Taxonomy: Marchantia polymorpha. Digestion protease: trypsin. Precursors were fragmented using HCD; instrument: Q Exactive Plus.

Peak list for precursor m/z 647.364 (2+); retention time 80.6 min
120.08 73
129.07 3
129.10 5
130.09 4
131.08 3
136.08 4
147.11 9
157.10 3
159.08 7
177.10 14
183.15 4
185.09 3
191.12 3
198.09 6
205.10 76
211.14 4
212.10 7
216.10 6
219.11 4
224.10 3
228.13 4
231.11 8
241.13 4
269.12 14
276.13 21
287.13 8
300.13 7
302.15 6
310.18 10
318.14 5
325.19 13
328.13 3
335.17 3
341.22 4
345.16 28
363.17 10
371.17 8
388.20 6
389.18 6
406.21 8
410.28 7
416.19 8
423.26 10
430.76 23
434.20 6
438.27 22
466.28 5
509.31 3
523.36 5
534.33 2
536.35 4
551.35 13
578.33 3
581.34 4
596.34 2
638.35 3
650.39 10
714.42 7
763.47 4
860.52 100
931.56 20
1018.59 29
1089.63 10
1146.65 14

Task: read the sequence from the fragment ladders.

Precursor m/z = 647.364, charge = 2+, neutral mass = 1292.713 Da.

Start at 19.018 (water plus a proton) and follow the y series from the C-terminus:
y1 147.11: +128.09 = K
y2 310.18: +163.07 = Y
y3 423.26: +113.08 = L/I
y4 536.35: +113.09 = L/I
y5 650.39: +114.04 = N
y6 763.47: +113.08 = L/I
y7 860.52: +97.05 = P
y8 931.56: +71.04 = A
y9 1018.59: +87.03 = S
y10 1089.63: +71.04 = A
y11 1146.65: +57.02 = G
Final y -> MH+: 147.07 = F

b-ion series, N-terminus onward, starting at 1.007 (a proton):
b2 205.10: +204.09 = a gap consistent with F + G
b3 276.13: +71.03 = A
b4 363.17: +87.04 = S
b5 434.20: +71.03 = A

The matched sequence, FGASAPINILYK, has a theoretical mass of 1292.713 Da. The steps do not tell L from I, so the letters chosen there are not shown by the ladders.

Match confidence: firm
Assigned peaks: y1 at 147.11; y2 at 310.18; y3 at 423.26; y4 at 536.35; y5 at 650.39; y6 at 763.47; y7 at 860.52; y7++ at 430.76; y8 at 931.56; y8++ at 466.28; y9 at 1018.59; y10 at 1089.63; y11 at 1146.65; b2 at 205.10; b3 at 276.13; b4 at 363.17; b5 at 434.20; y1-H2O at 129.10; y1-NH3 at 130.09; b4-H2O at 345.16; b5-H2O at 416.19; a2 at 177.10; a4 at 335.17; a5 at 406.21; precursor-H2O++ at 638.35; int GA at 129.07; int AS-CO at 131.08; int AS at 159.08; int PI-CO at 183.15; int GAS-H2O at 198.09; int PI at 211.14; int GAS at 216.10; int IN at 228.13; int GASA at 287.13; int PIN at 325.19; int INI at 341.22; int PINI at 438.27; int PINIL at 551.35; int PINILY at 714.42; immonium F at 120.08; immonium Y at 136.08